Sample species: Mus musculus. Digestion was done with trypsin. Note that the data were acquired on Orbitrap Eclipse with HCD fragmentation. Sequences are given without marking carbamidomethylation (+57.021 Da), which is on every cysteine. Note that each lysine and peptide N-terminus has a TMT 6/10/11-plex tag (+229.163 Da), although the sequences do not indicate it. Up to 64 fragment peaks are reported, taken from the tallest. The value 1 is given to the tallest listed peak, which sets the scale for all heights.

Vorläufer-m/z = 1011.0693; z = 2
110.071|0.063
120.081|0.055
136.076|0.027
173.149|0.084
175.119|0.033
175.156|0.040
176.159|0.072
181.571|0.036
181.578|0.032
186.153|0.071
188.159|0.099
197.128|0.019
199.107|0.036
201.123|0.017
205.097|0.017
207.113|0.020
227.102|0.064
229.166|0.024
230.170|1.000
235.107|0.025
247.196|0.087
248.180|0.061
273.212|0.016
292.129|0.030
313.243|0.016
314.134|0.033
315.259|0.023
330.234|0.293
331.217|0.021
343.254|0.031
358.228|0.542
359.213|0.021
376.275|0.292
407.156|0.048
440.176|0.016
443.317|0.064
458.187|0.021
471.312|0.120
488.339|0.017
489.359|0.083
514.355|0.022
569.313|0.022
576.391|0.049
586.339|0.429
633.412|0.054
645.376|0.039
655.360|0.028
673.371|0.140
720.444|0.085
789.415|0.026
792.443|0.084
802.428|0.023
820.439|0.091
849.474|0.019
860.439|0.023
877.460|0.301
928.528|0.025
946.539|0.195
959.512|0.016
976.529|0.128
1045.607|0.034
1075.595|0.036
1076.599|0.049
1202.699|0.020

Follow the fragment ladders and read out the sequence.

Neutral mass 2020.124 Da (precursor m/z 1011.0693, 2+).

From the C-terminus, the y series, with water plus one proton (19.018) as its origin:
y1 376.275: +357.257 = K(+229.16)
y2 489.359: +113.084 = L/I
y3 576.391: +87.032 = S
y4 633.412: +57.021 = G
y5 720.444: +87.032 = S
y7 946.539: +226.095 = a gap that fits E + P (order open)
y8 1045.607: +99.068 = V
MH+ minus the last y ion: 975.52 = residues left unassigned

The b ions, taken from the N-terminus, build up from a proton (1.007):
b1 358.228: +357.221 = Q with the terminal +229.16
b2 471.312: +113.084 = L/I
b3 586.339: +115.027 = D
b4 673.371: +87.032 = S
b5 820.439: +147.068 = F
b6 877.460: +57.021 = G
b7 976.529: +99.069 = V
b8 1075.595: +99.066 = V

These singly charged ions give only part of the sequence: QLDSFGVV[226.095 Da]SGSLK. L = Leu or Ile.

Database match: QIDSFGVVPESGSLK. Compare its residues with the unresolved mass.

Gap 226.095 -> PE (226.095)
Calculated mass 2020.125 Da; observed 2020.124 Da.

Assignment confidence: near certain, 99%
Interpreted peaks:
376.275 y1
489.359 y2
576.391 y3
633.412 y4
720.444 y5
946.539 y7
1045.607 y8
358.228 b1
471.312 b2
586.339 b3
673.371 b4
820.439 b5
877.460 b6
976.529 b7
1075.595 b8
928.528 y7-H2O
569.313 b3-NH3
655.360 b4-H2O
802.428 b5-H2O
860.439 b6-NH3
330.234 a1
443.317 a2
645.376 a4
792.443 a5
197.128 int VP
199.107 int PE-CO
201.123 int SL
205.097 int FG
207.113 int SF-CO
227.102 int PE
235.107 int SF
292.129 int SFG
314.134 int PES
407.156 int DSFG
458.187 int PESGS
120.081 immonium F
230.170 intact tag